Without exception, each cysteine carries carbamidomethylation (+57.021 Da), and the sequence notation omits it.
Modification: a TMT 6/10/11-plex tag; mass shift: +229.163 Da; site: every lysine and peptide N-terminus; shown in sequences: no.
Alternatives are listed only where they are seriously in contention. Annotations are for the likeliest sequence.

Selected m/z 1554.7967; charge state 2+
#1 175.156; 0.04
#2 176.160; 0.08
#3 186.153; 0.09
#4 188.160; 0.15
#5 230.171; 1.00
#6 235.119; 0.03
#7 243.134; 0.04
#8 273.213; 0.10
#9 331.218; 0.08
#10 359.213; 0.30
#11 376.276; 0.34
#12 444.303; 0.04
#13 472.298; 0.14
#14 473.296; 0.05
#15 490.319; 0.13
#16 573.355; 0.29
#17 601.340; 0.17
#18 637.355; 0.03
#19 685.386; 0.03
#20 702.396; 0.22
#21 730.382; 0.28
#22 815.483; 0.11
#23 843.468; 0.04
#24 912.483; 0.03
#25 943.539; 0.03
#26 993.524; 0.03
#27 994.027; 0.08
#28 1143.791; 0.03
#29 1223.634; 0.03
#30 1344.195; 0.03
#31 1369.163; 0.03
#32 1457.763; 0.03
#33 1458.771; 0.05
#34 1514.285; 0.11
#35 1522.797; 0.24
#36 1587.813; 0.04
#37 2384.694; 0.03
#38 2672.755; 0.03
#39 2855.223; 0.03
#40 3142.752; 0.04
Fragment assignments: y1 +K (376.276), y2 +N (490.319), y3 +M(+15.99) (637.355), b1 +E (359.213), b2 +L (472.298), b3 +E (601.340), b4 +E (730.382), b5 +I (843.468), b10 (1457.763), y2-NH3 (473.296), y3-CH4SO (573.355), y4-CH4SO (702.396), y5-CH4SO (815.483), y6-CH4SO (943.539), y13-CH4SO (1458.771), y14-CH4SO (1587.813), b6-H2O (912.483), a1 (331.218), a2 (444.303), precursor-CH4SO++ (1522.797), internal LE (243.134), whole tag (230.171)
Possible peptides:
1. ELEEISERLEEAGGATSAQIEM(+15.99)NK (90%)
Mods: oxidation on M22 | Molecular formula: C124[13C]8H220N32[15N]2O49S | Theoretical neutral mass: 3107.5698 Da | Mass error: +2.9 ppm | Intensity explained: 79% | Residues the ladder does not order: S6-E10, E11-E21

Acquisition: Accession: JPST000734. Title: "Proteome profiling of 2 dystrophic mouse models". Sample species: Mus musculus. Experimental condition: strain: C57BL/6 background; material: tibialis anterior muscle; health: mixed: healthy and Duchenne muscular dystrophy models; time: 16 weeks of age; multiplexed genotypes: wild type, mdx, mdx52 (3 mice each); fraction: IEF fraction 24. The protease here was trypsin. These are HCD spectra acquired on Q Exactive.